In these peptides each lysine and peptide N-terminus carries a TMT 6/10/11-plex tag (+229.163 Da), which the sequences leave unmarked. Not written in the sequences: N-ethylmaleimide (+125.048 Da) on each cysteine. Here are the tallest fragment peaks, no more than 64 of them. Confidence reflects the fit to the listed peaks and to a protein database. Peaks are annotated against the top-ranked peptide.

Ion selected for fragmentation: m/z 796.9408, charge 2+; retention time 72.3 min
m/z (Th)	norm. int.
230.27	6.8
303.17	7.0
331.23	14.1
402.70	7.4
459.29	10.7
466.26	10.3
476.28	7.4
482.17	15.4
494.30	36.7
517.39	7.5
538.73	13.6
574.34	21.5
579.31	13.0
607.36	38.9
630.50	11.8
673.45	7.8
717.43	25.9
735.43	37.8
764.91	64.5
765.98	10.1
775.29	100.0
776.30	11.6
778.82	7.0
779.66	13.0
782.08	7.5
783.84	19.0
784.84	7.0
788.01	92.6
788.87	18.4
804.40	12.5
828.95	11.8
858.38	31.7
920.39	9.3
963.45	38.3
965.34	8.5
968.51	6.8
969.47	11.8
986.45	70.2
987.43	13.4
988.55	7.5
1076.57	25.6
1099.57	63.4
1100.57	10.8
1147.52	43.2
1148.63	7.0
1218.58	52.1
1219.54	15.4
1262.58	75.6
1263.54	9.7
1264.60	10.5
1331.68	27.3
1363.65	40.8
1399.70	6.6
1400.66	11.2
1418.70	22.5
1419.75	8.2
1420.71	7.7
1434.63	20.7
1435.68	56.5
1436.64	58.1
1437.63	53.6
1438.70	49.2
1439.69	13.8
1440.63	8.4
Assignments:
ion	m/z
a1	303.17
b1	331.23
a2	466.26
b2-H2O	476.28
b2	494.30
y5	517.39
a3	579.31
b3	607.36
y6	630.50
b4-H2O	717.43
b4	735.43
precursor-H2O^2	788.01
y7	858.38
b5	963.45
y8-H2O	968.51
y8-NH3	969.47
y8	986.45
y8 iso1	987.43
b6	1076.57
y9	1099.57
y9 iso1	1100.57
b7	1147.52
b7 iso1	1148.63
b8	1218.58
b8 iso1	1219.54
y10	1262.58
y10 iso1	1263.54
b9	1331.68
b10-H2O	1400.66
b10	1418.70
b10 iso1	1419.75
Shortlist:
1. TYIQCIAAISR (0.99)
Formula: C68[13C]4H118N17[15N]O20S
Backbone bonds with an ion: 10 of 10
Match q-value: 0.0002
Protein: Cullin-associated NEDD8-dissociated protein 1 (Cand1, Q6ZQ38)
Position in protein: 233-243
Taxon: Mus musculus
Observed mass: 1591.867 Da

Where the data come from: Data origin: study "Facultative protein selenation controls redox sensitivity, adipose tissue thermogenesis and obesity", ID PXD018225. Organism(s): Mus musculus. Protease: trypsin. Instrument used: LTQ Orbitrap Velos. Fragmentation used: CID. Fragment masses are of low resolution, good to about 0.5 m/z.